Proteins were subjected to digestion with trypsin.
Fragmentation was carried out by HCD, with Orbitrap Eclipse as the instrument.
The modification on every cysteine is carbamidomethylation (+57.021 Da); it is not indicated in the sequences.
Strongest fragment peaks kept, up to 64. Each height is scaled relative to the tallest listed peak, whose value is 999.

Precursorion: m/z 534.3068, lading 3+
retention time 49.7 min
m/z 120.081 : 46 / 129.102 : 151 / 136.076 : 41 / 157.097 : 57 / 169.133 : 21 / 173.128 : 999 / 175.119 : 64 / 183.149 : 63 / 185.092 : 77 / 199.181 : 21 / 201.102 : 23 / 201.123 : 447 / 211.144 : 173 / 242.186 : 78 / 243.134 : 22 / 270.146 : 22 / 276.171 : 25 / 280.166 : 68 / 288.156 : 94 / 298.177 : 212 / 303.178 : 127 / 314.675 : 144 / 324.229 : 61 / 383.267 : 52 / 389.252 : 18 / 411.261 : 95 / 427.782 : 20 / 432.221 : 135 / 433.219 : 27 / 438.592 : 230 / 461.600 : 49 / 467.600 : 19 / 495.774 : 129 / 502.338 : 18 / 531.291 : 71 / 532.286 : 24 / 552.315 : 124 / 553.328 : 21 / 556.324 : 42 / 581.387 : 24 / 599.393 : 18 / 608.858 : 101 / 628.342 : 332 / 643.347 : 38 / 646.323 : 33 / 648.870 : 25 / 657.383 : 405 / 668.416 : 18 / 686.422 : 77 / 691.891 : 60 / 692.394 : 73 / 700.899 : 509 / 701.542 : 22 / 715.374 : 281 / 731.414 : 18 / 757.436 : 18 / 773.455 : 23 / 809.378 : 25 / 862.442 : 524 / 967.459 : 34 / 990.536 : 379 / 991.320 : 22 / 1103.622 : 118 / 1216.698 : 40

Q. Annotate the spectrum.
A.
m/z 120.08: imm(F)
m/z 157.10: int(SP-CO)
m/z 173.13: a2
m/z 175.12: y1
m/z 183.15: int(PL-CO)
m/z 185.09: int(SP)
m/z 201.12: b2
m/z 211.14: int(PL)
m/z 242.19: int(IK)
m/z 270.15: b3-H2O
m/z 276.17: int(KF)
m/z 280.17: int(LSP-H2O)
m/z 288.16: b3
m/z 298.18: int(LSP)
m/z 303.18: y2
m/z 314.68: y5^2
m/z 324.23: int(PLI)
m/z 389.25: int(IKF)
m/z 411.26: int(LSPL)
m/z 432.22: y3
m/z 438.59: y11^3
m/z 467.60: y12^3
m/z 495.77: y8^2
m/z 502.34: int(LIKF)
m/z 531.29: y4
m/z 552.32: y9^2
m/z 599.39: int(PLIKF)
m/z 608.86: y10^2
m/z 628.34: y5
m/z 648.87: y11-NH3^2
m/z 657.38: y11^2
m/z 686.42: int(PLIKFS)
m/z 691.89: y12-H2O^2
m/z 692.39: y12-H2O^2 iso1
m/z 700.90: y12^2
m/z 715.37: y6
m/z 757.44: y13^2
m/z 862.44: y7
m/z 990.54: y8
m/z 1103.62: y9
m/z 1216.70: y10

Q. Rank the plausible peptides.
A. SLSPLIKFSPVEQR
Confidence in the match: 0.99